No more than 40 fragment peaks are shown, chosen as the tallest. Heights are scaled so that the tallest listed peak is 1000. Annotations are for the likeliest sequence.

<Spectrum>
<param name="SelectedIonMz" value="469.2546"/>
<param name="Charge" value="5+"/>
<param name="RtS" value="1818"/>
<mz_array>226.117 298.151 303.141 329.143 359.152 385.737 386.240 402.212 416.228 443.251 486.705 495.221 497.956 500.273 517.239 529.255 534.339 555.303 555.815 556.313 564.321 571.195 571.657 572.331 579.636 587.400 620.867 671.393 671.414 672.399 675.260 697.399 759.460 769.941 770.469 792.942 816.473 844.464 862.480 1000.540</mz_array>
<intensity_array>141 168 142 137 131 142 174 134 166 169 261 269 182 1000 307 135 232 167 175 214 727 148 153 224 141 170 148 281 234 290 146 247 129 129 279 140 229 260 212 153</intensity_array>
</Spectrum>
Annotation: 303.14 (y2+), 416.23 (y3+), 572.33 (y4+), 671.39 (y5+), 770.47 (y6+), 385.74 (y6++), 443.25 (y7++), 500.27 (y9++), 564.32 (y10++), 620.87 (y11++), 402.21 (b3+), 517.24 (b4+), 495.22 (b8++), 555.30 (y4-NH3+), 555.82 (y10-NH3++), 298.15 (b2-NH3+), 486.71 (b8-NH3++), 329.14 (internal GGDV), 556.31 (y10-NH3++ 13C)
Sequences that fit:
1) KWSDNKDDILKGGDVVRLFH (99%)
Modified residues: none
Chemical formula: C105H164N30O31
Precursor mass error: +8.0 ppm
Bond coverage: 12 of 19
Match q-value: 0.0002
Protein's organism: Mus musculus

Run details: Sample organism: Mus musculus. Experimental condition: material: cerebellum; extract: endogenous peptide extract. Data were acquired on peptides that had not been treated with a protease. Acquisition instrument: timsTOF HT.